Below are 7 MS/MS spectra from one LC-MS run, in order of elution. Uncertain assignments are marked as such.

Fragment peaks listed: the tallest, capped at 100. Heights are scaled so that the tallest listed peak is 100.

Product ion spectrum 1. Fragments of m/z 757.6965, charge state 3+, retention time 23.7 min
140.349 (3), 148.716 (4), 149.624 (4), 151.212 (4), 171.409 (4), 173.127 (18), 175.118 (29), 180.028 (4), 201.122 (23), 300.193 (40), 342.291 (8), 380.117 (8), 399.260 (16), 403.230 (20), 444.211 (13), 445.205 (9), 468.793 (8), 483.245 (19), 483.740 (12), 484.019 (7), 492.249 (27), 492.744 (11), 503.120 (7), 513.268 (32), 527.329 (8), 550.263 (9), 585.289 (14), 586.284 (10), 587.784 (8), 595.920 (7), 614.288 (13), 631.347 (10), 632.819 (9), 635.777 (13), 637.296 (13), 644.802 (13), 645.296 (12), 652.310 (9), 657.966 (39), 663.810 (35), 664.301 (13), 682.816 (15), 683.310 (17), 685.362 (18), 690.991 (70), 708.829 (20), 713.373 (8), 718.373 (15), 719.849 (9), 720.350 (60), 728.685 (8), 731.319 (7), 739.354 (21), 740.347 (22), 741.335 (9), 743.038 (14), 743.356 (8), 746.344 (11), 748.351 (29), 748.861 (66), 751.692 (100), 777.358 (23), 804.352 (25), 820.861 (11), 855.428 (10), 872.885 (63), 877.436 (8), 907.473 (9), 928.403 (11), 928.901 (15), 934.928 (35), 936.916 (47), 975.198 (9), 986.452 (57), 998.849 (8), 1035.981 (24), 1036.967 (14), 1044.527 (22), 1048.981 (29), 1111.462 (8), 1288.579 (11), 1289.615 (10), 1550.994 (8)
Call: SLVVQHNEHEDQHSLDLDR
Certainty: near certain
Modifications: none | Formula: C94H147N31O35 | Bonds covered: 14 of 18
Marked peaks: 751.692 parent-H2O(3+) | 690.991 y17(3+) | 872.885 y14(2+) | 986.452 y16(2+) | 936.916 y15(2+) | 300.193 b3 | 657.966 y16(3+) | 934.928 b16(2+) | 1048.981 b18(2+) | 175.118 y1 | 492.249 y8(2+) | 804.352 y13(2+) | 1035.981 y17(2+) | 201.122 b2 | 777.358 b13(2+) | 1044.527 b9 | 403.230 y3 | 708.829 b12(2+) | 483.245 y8-H2O(2+) | 173.127 a2 | 399.260 b4 | 928.901 y15-NH3(2+) iso1 | 718.373 y6 | 682.816 y11(2+) | 644.802 b11(2+) | 614.288 y10(2+) | 483.740 y8-NH3(2+) | 1288.579 b11 | 820.861 b14(2+) | 928.403 y15-NH3(2+) | 855.428 y7 | 631.347 y5 | 907.473 b8 | 527.329 b5 | 728.685 y18(3+)

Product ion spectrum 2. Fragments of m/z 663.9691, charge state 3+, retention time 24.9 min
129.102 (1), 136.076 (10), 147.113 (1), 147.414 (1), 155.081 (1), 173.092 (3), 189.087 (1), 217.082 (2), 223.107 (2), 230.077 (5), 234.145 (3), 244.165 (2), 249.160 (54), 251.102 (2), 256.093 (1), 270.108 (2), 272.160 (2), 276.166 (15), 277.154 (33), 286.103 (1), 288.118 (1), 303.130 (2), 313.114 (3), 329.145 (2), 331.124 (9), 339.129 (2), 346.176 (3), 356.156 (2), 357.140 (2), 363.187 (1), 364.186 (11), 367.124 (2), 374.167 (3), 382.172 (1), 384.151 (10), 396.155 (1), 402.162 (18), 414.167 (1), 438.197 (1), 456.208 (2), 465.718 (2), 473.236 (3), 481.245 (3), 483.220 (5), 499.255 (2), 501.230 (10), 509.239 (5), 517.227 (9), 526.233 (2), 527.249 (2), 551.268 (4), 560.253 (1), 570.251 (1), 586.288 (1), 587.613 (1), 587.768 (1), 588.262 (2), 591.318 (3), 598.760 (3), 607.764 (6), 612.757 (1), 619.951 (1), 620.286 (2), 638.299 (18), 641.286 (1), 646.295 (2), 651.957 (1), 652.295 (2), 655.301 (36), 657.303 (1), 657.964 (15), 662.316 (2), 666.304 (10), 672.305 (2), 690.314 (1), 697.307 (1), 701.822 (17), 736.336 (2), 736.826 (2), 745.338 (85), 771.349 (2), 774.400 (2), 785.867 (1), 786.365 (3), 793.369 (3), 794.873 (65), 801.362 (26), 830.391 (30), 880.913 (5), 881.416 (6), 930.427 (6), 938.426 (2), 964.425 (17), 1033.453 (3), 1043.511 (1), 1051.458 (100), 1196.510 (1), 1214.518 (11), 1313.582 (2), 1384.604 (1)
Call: GGDTAVSAC(+57.02)QIHSDSLDTR
Certainty: near certain
Modifications: carbamidomethylation on C9 | Formula: C78H128N26O33S | Bonds covered: 12 of 18
Marked peaks: 745.338 y13(2+) | 794.873 y14(2+) | 830.391 y15(2+) | 402.162 b5 | 701.822 y12(2+) | 657.964 parent-H2O(3+) | 276.166 y2 | 384.151 b5-H2O | 501.230 b6 | 666.304 y11(2+) | 331.124 b4 | 930.427 y8 | 881.416 y16(2+) iso1 | 483.220 b6-H2O | 880.913 y16(2+) | 230.077 b3 | 313.114 b4-H2O | 786.365 y14-NH3(2+) | 793.369 y7 | 173.092 int(TA) | 374.167 y3-NH3 | 473.236 a6 | 217.082 int(DT) | 1313.582 y11-H2O | 736.336 y13-H2O(2+) | 736.826 y13-NH3(2+) | 938.426 y17(2+) | 588.262 b7 | 303.130 a4 | 465.718 y8(2+) | 272.160 int(TAV) | 270.108 int(DTA-H2O) | 586.288 y10(2+) | 785.867 y14-H2O(2+) | 570.251 b7-H2O | 155.081 int(TA-H2O) | 189.087 int(DT-CO) | 1043.511 y9 | 288.118 int(DTA) | 657.303 y11-H2O(2+) | 641.286 b8-H2O | 587.613 y16(3+)

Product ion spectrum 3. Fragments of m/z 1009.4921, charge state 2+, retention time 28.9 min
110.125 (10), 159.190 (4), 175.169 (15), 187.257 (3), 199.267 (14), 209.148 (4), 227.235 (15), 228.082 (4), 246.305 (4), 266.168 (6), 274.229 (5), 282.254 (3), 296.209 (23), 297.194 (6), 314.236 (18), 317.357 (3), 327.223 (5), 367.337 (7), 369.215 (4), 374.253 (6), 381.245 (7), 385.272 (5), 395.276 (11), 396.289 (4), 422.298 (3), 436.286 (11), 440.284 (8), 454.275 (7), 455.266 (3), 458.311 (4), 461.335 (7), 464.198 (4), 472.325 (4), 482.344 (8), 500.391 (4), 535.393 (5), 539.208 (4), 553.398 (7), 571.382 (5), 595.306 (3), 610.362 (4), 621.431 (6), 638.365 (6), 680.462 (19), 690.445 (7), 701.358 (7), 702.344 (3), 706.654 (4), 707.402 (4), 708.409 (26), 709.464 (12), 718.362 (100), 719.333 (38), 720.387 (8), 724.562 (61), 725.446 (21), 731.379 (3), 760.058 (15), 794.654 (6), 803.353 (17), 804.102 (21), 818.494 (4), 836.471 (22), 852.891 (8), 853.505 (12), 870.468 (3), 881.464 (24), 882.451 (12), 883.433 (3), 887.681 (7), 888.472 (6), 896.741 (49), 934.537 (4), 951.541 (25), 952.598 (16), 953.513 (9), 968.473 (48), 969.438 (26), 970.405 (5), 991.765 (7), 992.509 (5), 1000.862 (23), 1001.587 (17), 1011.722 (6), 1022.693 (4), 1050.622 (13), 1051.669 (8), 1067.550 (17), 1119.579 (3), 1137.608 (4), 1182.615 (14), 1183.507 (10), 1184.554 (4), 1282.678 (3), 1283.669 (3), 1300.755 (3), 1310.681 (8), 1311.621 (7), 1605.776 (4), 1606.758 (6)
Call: LLSVSAHQDVSYPC(+57.02)SGAAR
Certainty: very likely
Modifications: carbamidomethylation on C14 | Formula: C85H136N26O29S | Bonds covered: 5 of 18
Marked peaks: 708.409 b7 | 836.471 b8 | 803.353 y15(2+) | 852.891 y16(2+) | 1137.608 b11 | 1119.579 b11-H2O

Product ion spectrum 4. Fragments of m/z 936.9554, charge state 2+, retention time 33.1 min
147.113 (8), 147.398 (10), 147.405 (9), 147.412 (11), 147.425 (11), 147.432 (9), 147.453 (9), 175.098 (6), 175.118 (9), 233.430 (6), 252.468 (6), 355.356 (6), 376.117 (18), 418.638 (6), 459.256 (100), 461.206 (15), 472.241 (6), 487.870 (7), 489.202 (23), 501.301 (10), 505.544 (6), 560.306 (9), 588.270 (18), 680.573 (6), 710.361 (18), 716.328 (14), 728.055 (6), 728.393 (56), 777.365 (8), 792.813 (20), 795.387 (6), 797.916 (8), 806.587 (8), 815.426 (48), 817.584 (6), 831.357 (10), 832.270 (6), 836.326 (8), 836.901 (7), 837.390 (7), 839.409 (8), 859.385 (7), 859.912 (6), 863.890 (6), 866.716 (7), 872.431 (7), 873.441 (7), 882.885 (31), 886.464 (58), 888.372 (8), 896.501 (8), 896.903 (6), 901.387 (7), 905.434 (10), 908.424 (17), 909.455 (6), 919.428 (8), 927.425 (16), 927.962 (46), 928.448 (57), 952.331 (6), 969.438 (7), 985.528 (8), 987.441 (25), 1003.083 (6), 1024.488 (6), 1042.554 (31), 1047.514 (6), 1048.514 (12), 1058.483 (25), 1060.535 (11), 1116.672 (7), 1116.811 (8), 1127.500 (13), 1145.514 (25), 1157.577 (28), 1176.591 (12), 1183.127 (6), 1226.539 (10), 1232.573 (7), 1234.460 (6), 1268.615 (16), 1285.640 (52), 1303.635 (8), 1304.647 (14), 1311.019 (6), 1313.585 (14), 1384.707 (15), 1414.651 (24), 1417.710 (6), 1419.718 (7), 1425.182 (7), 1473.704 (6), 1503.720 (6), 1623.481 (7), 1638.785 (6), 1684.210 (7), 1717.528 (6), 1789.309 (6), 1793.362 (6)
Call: MEDLVQDGVASPATPGTGK
Certainty: near certain
Modifications: none | Formula: C78H129N21O30S | Bonds covered: 12 of 18
Marked peaks: 459.256 y5 | 886.464 y10 | 928.448 parent-NH3(2+) | 728.393 y8 | 1285.640 y14 | 815.426 y9 | 1042.554 y12 | 1157.577 y13 | 1145.514 b11 | 1058.483 b10 | 987.441 b9 | 1414.651 b14 | 489.202 b4 | 588.270 b5 | 376.117 b3 | 1268.615 y14-NH3 | 461.206 a4 | 1384.707 y15 | 716.328 b6 | 1127.500 b11-H2O | 831.357 b7 | 560.306 y6 | 888.372 b8 | 147.113 y1 | 985.528 y11 | 969.438 b9-H2O

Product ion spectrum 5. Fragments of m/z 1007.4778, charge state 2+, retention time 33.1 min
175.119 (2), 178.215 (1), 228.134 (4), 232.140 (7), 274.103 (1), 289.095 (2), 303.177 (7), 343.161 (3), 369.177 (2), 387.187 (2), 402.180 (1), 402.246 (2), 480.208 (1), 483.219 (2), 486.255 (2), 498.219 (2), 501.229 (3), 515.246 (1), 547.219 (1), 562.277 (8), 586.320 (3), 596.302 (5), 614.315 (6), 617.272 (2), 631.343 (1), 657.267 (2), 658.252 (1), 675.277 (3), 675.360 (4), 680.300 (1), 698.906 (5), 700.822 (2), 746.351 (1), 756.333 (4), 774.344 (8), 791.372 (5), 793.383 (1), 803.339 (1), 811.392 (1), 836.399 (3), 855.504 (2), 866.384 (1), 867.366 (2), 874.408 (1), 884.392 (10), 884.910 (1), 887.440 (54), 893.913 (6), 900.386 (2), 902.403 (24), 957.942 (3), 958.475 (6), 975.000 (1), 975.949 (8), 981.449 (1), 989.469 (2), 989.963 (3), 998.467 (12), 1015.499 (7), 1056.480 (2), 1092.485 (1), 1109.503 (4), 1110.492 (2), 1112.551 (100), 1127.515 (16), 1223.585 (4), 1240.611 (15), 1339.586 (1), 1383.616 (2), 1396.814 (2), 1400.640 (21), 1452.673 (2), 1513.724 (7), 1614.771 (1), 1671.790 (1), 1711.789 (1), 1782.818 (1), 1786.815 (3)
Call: VQDGTLC(+57.02)QPGAPDIC(+57.02)VAGR
Certainty: near certain
Modifications: carbamidomethylation on C7 and carbamidomethylation on C15 | Formula: C82H136N26O29S2 | Bonds covered: 17 of 18
Marked peaks: 1112.551 y11 | 887.440 y8 | 902.403 b8 | 1400.640 y13 | 1127.515 b11 | 1240.611 y12 | 998.467 parent-H2O(2+) | 884.392 b8-H2O | 562.277 y5 | 774.344 b7 | 303.177 y3 | 1513.724 y14 | 1015.499 y10 | 232.140 y2 | 614.315 b6 | 893.913 y17(2+) | 958.475 y9 | 596.302 b6-H2O | 675.360 y6 | 1223.585 y12-NH3 | 756.333 b7-H2O | 1109.503 b11-H2O | 228.134 b2 | 501.229 b5 | 957.942 y18(2+) | 1786.815 y17 | 343.161 b3 | 836.399 y16(2+) | 586.320 a6 | 402.246 y4 | 483.219 b5-H2O | 1110.492 b11-NH3 | 1383.616 y13-NH3 | 175.119 y1 | 1452.673 b14 | 1056.480 b10 | 387.187 int(DGTL) | 289.095 int(C(+57.02)Q) | 700.822 y13(2+) | 1671.790 y16 | 1614.771 y15 | 874.408 a8 | 1711.789 b16 | 1782.818 b17 | 1339.586 b13 | 884.910 y17-H2O(2+) | 274.103 int(DGT) | 402.180 int(LC(+57.02)Q) | 746.351 a7 | 981.449 b9-H2O

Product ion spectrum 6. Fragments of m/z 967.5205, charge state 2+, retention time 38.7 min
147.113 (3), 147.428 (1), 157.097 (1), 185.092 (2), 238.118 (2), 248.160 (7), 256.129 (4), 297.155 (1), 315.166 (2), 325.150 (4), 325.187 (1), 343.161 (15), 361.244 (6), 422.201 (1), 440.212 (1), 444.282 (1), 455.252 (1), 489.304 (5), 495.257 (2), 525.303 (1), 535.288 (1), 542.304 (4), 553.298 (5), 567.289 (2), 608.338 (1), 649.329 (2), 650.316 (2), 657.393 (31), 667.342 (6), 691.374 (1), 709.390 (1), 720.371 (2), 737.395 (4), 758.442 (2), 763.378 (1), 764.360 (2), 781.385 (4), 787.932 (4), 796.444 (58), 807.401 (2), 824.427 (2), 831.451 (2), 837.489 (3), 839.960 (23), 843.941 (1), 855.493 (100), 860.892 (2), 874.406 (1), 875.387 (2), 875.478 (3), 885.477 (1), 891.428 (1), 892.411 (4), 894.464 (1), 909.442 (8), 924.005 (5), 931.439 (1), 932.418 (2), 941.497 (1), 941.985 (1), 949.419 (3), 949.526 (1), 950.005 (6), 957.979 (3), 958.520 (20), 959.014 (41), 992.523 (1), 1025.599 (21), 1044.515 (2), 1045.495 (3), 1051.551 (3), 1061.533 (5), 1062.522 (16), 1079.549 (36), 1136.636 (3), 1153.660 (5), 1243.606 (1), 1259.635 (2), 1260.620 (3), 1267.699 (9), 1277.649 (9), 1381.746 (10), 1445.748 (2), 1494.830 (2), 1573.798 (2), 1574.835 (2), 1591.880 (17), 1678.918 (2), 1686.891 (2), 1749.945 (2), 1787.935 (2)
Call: SPASPLNNQGIPTPAQLTK
Certainty: near certain
Modifications: none | Formula: C84H140N24O28 | Bonds covered: 16 of 18
Marked peaks: 855.493 y8 | 796.444 y15(2+) | 959.014 parent-NH3(2+) | 1079.549 b11 | 657.393 y6 | 839.960 y16(2+) | 1025.599 y10 | 958.520 parent-H2O(2+) | 1591.880 y15 | 1062.522 b11-NH3 | 343.161 b4 | 1381.746 y13 | 1267.699 y12 | 1277.649 b13 | 909.442 b9 | 248.160 y2 | 667.342 b7 | 361.244 y3 | 1153.660 y11 | 553.298 b6 | 924.005 y18(2+) | 1061.533 b11-H2O | 489.304 y4 | 325.150 b4-H2O | 892.411 b9-NH3 | 256.129 b3 | 781.385 b8 | 787.932 y15-NH3(2+) | 1260.620 b13-NH3 | 837.489 y8-H2O | 147.113 y1 | 1051.551 a11 | 875.478 y17(2+) | 1136.636 y11-NH3 | 764.360 b8-NH3 | 1445.748 b15 | 1678.918 y16 | 831.451 y16-NH3(2+) | 185.092 b2 | 650.316 b7-NH3 | 758.442 y7 | 1494.830 y14 | 1259.635 b13-H2O | 495.257 int(PTPAQ) | 1686.891 b17 | 567.289 int(PLNNQ) | 238.118 b3-H2O | 649.329 b7-H2O | 1573.798 b16 | 315.166 a4 | 1787.935 b18 | 1749.945 y17 | 157.097 a2 | 325.187 int(PLN) | 891.428 b9-H2O | 608.338 int(PTPAQL) | 422.201 b5-H2O | 440.212 b5 | 297.155 int(PAQ) | 535.288 b6-H2O | 763.378 b8-H2O | 691.374 y13(2+) | 525.303 a6

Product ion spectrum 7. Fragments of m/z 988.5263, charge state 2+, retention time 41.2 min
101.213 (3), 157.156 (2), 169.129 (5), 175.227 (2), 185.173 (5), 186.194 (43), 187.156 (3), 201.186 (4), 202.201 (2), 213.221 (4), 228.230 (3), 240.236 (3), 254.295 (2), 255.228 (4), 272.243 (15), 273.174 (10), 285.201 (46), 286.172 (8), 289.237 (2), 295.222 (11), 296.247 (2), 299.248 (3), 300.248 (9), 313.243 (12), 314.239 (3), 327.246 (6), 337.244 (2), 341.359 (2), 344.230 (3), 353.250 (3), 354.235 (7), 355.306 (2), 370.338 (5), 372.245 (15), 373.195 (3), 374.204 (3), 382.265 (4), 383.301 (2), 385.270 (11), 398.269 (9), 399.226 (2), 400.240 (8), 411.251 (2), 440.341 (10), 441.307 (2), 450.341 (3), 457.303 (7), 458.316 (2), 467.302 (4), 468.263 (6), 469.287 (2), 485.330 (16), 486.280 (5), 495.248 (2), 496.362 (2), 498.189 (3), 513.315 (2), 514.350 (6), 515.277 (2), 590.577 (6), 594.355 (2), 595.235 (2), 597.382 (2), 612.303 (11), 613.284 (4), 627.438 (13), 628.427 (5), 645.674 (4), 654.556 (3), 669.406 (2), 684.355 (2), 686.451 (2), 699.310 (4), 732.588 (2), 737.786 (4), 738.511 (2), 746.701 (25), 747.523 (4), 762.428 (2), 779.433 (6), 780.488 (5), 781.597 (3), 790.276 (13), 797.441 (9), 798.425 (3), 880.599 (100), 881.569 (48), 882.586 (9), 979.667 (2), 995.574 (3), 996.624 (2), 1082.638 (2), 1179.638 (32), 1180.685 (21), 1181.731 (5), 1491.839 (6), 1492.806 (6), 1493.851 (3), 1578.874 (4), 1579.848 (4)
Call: GQVLSPSQPSDPGVLELPR
Certainty: toss-up
Marked peaks: 1179.638 y11

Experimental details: Recorded for this sample: run type: standard. The fragments were produced by HCD. Origin: chemical peptide synthesis.